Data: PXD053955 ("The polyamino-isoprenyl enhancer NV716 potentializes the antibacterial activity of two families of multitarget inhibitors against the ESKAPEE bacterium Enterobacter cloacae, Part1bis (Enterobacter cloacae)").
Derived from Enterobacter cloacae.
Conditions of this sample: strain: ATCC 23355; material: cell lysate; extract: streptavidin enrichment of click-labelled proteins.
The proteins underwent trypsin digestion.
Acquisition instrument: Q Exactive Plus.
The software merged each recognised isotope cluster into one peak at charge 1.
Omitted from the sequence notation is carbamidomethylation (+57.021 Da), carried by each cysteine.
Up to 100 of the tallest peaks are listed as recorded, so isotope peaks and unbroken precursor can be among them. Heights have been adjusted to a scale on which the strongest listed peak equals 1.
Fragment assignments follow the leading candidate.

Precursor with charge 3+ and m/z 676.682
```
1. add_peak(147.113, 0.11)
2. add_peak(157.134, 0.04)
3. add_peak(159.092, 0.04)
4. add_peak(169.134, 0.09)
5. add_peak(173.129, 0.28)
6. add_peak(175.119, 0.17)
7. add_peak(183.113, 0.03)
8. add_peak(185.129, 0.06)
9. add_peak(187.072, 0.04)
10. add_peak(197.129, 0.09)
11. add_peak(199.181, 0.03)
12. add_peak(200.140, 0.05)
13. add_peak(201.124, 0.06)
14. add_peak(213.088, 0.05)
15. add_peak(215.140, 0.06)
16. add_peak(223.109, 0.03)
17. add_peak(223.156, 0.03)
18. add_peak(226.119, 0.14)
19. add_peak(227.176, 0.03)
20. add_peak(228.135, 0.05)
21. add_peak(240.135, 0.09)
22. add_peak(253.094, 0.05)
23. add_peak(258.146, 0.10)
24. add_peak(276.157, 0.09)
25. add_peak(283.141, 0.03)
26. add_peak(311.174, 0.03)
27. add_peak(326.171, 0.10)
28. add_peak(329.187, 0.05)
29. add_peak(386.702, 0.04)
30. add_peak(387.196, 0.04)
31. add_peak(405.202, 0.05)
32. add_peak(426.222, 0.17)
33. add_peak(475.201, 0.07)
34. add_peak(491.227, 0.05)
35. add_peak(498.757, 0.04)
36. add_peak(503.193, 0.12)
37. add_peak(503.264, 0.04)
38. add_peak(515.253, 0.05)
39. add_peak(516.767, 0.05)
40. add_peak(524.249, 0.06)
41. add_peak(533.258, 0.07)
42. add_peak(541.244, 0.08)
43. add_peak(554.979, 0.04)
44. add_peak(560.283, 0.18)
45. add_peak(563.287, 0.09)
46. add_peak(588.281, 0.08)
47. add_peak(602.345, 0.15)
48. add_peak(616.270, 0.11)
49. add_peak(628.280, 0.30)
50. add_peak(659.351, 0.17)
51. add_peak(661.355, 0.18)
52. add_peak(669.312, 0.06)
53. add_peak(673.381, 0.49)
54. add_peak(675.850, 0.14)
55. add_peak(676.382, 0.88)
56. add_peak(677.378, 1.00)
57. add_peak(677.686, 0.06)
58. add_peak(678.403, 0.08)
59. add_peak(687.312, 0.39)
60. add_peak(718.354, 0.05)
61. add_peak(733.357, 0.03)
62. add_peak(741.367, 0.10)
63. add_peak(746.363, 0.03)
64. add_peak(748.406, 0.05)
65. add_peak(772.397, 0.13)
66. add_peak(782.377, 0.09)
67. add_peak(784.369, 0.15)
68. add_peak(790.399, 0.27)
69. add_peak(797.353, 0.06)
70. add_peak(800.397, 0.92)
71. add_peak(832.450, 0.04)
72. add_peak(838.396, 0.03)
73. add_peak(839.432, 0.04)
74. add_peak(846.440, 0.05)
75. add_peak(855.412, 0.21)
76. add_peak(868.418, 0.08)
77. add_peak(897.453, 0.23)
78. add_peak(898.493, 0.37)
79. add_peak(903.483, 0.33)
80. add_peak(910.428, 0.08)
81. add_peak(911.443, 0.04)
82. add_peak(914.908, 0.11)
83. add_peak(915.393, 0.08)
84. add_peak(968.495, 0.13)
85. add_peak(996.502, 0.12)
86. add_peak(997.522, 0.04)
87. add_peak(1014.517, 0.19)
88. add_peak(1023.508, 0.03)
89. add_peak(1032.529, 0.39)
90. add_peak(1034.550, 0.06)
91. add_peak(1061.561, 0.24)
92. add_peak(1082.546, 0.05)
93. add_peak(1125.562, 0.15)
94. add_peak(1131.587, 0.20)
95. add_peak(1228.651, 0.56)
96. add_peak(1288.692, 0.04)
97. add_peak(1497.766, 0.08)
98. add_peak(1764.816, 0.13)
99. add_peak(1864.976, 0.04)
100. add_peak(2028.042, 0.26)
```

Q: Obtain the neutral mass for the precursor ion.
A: 2027.024 Da, calculated as (m/z − 1.00728) × 3.

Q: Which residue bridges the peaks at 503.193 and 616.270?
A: Gap: 113.077 | Match: leucine or isoleucine (L/I) | Residue mass: 113.084

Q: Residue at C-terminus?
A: K (lysine).

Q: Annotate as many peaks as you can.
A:
- 800.40: b7
- 1228.65: y10
- 687.31: b6
- 1032.53: y8
- 903.48: y7
- 790.40: y6
- 2028.04: precursor
- 897.45: b8
- 1131.59: y9
- 1014.52: y8-H2O
- 661.36: y5
- 1125.56: b10
- 772.40: y6-H2O
- 503.19: b4
- 616.27: b5
- 147.11: y1
- 258.15: y2-H2O
- 326.17: PVE internal
- 276.16: y2
- 563.29: b10++
- 169.13: PV-CO internal
- 782.38: b7-H2O
- 197.13: PV internal
- 588.28: a5
- 533.26: y4
- 669.31: b6-H2O
- 185.13: IA internal
- 253.09: DH internal
- 515.25: y4-H2O
- 748.41: b13++
- 516.77: y8++
- 405.20: y3
- 1864.98: y16
- 498.76: b9++
- 554.98: y14+++
- 386.70: y6-H2O++
- 157.13: IA-CO internal
- 223.11: a2

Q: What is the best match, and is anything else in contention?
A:
1. YSDHIALPVEIEKQEEK (0.99)